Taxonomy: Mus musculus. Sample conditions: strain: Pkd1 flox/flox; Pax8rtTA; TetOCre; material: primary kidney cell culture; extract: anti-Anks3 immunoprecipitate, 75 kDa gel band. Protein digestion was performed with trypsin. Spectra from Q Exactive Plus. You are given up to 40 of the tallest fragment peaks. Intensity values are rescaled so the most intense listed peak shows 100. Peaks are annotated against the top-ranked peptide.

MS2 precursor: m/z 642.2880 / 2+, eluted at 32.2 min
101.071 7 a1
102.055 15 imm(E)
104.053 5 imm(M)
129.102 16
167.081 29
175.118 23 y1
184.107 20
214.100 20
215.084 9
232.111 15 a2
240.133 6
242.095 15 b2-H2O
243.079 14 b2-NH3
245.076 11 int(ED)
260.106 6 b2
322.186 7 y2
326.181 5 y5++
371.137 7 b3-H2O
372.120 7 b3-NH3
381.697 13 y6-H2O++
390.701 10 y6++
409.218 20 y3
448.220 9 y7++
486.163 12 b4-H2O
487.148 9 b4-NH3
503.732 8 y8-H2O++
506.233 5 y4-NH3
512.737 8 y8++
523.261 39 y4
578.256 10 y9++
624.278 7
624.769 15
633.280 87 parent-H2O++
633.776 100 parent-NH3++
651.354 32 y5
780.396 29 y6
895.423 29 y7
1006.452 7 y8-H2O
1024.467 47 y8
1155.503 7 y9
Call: QMEDEKNSFR, probability 0.99
Matched intensity: 84%
Cleavages seen: 9 of 9
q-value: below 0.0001
Species: Mus musculus
Observed mass: 1282.561 Da